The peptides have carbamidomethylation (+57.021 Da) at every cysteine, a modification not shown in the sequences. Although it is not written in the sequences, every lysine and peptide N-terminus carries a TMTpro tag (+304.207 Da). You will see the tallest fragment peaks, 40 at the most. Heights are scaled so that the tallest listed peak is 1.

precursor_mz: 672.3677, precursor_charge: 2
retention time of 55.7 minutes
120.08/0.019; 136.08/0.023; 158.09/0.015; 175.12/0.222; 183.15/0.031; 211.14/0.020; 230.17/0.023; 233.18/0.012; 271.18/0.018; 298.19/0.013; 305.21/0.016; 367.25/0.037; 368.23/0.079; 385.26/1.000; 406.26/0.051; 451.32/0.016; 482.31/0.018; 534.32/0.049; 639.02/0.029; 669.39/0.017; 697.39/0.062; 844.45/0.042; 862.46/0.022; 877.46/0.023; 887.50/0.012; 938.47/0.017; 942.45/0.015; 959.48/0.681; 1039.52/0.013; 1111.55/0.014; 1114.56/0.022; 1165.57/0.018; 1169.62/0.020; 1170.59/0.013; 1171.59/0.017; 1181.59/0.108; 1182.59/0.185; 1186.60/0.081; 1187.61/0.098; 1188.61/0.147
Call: TQYFDPLR (0.99)
Error: +0.2 ppm
Matched intensity: 73%
Backbone bonds with an ion: 6 of 7
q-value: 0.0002
Taxon: Mus musculus
Order taken from the database: P6-L7
Annotated peaks:
175.12: y1
385.26: y3
938.47: y7
406.26: b1
534.32: b2
697.39: b3
844.45: b4
959.48: b5
1169.62: b7
158.09: y1-17
271.18: y2-17
367.25: y3-18
368.23: y3-17
942.45: b5-17
669.39: a3
183.15: int(PL-28)
211.14: int(PL)
120.08: F immonium
136.08: Y immonium
305.21: cleaved tag

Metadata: The specimen is from Mus musculus. Recorded for this sample: extract: streptavidin-enriched biotinylated proteins; fraction: fraction 6. The proteins were cleaved with trypsin. Acquired with HCD fragmentation.